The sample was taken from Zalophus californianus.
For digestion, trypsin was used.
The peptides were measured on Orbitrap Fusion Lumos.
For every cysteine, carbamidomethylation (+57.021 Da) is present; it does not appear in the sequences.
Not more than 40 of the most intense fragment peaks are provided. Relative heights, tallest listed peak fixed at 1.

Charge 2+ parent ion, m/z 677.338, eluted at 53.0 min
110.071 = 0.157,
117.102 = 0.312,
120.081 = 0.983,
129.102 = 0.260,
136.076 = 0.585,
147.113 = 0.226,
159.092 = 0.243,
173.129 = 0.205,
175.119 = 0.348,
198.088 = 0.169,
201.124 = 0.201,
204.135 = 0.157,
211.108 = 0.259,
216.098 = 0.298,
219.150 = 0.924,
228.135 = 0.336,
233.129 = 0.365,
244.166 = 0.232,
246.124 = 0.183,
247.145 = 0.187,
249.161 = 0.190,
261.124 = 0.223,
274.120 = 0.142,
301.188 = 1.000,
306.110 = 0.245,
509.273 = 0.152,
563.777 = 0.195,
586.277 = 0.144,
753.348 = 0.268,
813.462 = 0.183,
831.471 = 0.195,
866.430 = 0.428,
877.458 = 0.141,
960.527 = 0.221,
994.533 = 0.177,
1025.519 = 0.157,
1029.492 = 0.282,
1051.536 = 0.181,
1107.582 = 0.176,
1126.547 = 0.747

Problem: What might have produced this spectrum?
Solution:
1. VQPYLDEFQSK - 99%

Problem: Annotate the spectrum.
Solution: 147.113: y1, 509.273: y4, 753.348: y6, 866.430: y7, 1029.492: y8, 1126.547: y9, 563.777: y9(2+), 228.135: b2, 129.102: y1-H2O, 211.108: b2-NH3, 120.081: immonium F, 136.076: immonium Y

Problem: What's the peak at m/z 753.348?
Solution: At m/z 753.348 the ion is y6, which denotes the last 6 residues (DEFQSK), charge 1+.

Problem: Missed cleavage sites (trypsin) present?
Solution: Zero missed sites.

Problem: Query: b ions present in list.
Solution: b2.

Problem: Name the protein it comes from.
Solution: Apolipoprotein A-I (APOA1, A0A6J2BWZ3), residues 120 to 130.